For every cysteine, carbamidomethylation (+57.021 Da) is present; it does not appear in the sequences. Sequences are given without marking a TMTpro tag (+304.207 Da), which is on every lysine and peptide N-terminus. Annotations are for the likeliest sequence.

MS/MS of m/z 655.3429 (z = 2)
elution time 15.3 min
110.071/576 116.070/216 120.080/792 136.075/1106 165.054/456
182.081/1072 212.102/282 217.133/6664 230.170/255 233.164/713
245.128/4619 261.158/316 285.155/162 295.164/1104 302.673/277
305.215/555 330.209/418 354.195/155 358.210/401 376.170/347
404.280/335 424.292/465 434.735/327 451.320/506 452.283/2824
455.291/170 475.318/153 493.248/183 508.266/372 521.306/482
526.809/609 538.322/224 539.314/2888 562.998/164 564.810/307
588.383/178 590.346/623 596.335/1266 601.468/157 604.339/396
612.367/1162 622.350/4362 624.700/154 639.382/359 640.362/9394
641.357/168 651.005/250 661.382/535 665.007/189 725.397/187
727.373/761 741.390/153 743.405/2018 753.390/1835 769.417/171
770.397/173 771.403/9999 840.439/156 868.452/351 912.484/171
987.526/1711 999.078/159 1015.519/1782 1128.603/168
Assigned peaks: 120.080 is imm F; 136.075 is imm Y; 182.081 is y1+; 217.133 is int(PF-CO); 233.164 is int(FL-CO); 245.128 is int(PF); 261.158 is int(FL); 295.164 is y2+; 305.215 is whole tag; 358.210 is int(PFL); 376.170 is int(MPF); 424.292 is a1+; 452.283 is b1+; 521.306 is b2-H2O+; 539.314 is b2+; 612.367 is a3+; 622.350 is b3-H2O+; 640.362 is b3+; 743.405 is a4+; 753.390 is b4-H2O+; 771.403 is b4+; 868.452 is b5+; 987.526 is a6+; 1015.519 is b6+; 1128.603 is b7+
Best match: FSTMPFLY
Conf.: medium
Close rivals: FSTMPFIY, very low
Mass alone cannot separate the I and L versions.
Neutral mass: 1308.671 Da

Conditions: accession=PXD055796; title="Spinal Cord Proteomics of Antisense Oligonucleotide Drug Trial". In terms of species, the sample is from Homo sapiens. Sample conditions: run type: fraction series; material: spinal cord tissue; extract: high-pH reversed-phase peptide fraction; fraction: 25. Protease: trypsin. Fragmentation by HCD; spectra measured on Orbitrap Astral.